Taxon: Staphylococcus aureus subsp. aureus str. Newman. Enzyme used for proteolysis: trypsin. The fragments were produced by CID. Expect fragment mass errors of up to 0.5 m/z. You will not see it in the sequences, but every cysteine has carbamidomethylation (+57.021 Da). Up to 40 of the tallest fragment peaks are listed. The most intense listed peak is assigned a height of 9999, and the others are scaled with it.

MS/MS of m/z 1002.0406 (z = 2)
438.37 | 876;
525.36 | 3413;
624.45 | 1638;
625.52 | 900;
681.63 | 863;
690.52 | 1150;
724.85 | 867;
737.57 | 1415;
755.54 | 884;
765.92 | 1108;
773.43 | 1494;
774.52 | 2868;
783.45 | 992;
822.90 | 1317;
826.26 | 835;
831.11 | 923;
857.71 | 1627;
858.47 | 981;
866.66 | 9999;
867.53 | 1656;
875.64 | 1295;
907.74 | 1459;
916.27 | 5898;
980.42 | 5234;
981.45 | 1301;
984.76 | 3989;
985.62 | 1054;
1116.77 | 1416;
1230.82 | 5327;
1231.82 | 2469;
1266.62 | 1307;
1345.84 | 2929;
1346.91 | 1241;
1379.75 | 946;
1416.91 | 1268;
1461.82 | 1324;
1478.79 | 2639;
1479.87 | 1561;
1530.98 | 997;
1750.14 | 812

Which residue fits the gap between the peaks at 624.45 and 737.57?
The match is leucine or isoleucine (L/I): gap 113.12, residue mass 113.08.

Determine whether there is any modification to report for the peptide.
Yes. On the peptide: a heavy SILAC label on K10 and a heavy SILAC label on K19.

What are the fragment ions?
y4 = 438.37, y5 = 525.36, y6 = 624.45, y7 = 737.57, y9 = 980.42, y10 = 1116.77, y11 = 1230.82, y12 = 1345.84, y13 = 1416.91, y14 = 1530.98, y14++ = 765.92, y17++ = 916.27, b8 = 773.43, b12 = 1266.62, b13 = 1379.75, b13++ = 690.52, b14 = 1478.79, b15++ = 783.45, b17++ = 875.64, y16-H2O++ = 857.71, b8-H2O = 755.54, b14-NH3 = 1461.82, y8 or y16++ = 866.66, y9 isotope = 981.45, y11 isotope = 1231.82, y12 isotope = 1346.91, b14 isotope = 1479.87

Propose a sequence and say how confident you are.
TAVSNNADNK(+8.01)NELVSLAVK(+8.01) (99%)